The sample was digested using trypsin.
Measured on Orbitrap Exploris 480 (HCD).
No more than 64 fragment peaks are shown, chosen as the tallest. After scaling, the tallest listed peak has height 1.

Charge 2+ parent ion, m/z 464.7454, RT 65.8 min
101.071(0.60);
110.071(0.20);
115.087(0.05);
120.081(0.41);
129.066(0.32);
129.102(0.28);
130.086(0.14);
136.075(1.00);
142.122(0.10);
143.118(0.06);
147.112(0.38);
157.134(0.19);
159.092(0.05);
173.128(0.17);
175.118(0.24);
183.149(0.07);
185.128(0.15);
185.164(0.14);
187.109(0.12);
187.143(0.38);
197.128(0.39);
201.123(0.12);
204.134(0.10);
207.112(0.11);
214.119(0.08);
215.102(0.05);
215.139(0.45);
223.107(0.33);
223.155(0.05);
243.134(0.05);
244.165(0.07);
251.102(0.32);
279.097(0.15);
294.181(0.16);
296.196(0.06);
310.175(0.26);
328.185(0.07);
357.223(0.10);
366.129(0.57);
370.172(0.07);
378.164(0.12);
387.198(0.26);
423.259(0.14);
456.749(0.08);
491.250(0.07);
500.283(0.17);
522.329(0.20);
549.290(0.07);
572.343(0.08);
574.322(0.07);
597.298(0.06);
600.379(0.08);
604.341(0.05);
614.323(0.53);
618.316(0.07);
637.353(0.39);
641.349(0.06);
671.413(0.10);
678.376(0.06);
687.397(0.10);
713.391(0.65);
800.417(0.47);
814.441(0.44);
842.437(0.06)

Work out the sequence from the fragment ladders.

The 2+ precursor ion, m/z 464.7454, has neutral mass 927.476 Da.

The y-ion series, read from the C-terminus, with a start of 19.018 (water plus a proton):
y1 147.112: +128.094 = K
y2 310.175: +163.063 = Y
y3 423.259: +113.084 = L/I
y4 522.329: +99.070 = V
y5 637.353: +115.024 = D
y6 800.417: +163.064 = Y
Gap from the last y ion to MH+: 128.07 = a gap consistent with Q, or A + G

Putting the steps together: (128.07 Da)YDVLYK. This is not a full sequence. L = Leu or Ile.

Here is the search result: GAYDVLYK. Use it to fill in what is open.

GA weighs 128.059, for the gap of 128.07.
Its calculated mass is 927.470 Da, and the precursor gives 927.476.

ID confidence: probable, 90%
Fragment ions: 101.07 = a2, 129.07 = b2, 129.10 = y1-H2O, 130.09 = y1-NH3, 136.08 = immonium Y, 147.11 = y1, 310.18 = y2, 328.19 = internal DVL, 378.16 = internal YDV, 423.26 = y3, 491.25 = internal YDVL, 522.33 = y4, 637.35 = y5, 800.42 = y6